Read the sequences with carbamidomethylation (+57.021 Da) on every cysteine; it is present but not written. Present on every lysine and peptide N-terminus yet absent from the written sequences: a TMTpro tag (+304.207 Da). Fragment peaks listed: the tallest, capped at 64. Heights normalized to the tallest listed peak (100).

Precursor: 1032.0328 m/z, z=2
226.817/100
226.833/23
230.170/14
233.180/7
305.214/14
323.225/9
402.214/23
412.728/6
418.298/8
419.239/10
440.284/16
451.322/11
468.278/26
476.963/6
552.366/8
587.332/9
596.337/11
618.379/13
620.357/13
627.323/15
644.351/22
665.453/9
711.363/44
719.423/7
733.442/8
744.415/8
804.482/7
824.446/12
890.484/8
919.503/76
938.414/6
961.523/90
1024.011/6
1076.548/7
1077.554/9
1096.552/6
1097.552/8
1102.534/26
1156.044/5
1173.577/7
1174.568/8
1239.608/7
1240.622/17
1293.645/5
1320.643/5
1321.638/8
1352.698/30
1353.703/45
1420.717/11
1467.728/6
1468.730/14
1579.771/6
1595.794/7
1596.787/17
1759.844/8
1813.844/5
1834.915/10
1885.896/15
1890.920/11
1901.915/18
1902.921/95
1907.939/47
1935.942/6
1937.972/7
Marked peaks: y3 419.239 | y5 587.332 | y6 644.351 | y8 890.484 | y9 961.523 | y10 1076.548 | y11 1239.608 | y12 1352.698 | y13 1467.728 | y14 1595.794 | b1 468.278 | b2 596.337 | b3 711.363 | b4 824.446 | b6 1102.534 | b7 1173.577 | b8 1320.643 | y3-NH3 402.214 | y6-NH3 627.323 | a1 440.284 | cleaved tag 305.214 | y10 isotope 1077.554 | b8 isotope 1321.638 | y12 isotope 1353.703
Peptide call: YQDLYDAFVGPAPFR
Assignment confidence: firm
Error: +1.2 ppm; Intensity explained: 41%; Cleavages seen: 11 of 14; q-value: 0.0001; Taxon: Bdellovibrio bacteriovorus; Precursor neutral mass: 2062.051 Da; Order not shown by the fragments: P11-A12, P13-R15

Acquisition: Species of origin: Bdellovibrio bacteriovorus HD100. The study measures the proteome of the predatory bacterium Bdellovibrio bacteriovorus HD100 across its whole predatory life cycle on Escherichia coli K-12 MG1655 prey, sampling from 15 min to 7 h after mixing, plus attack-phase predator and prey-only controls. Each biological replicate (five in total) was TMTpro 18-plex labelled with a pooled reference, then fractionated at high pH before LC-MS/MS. Experimental condition: strain: HD100 and K-12 MG1655; material: cell pellet; genotype: wild type; medium: Ca/HEPES buffer. Protein cleavage by trypsin. The experiment used Orbitrap Fusion Lumos as its mass spectrometer.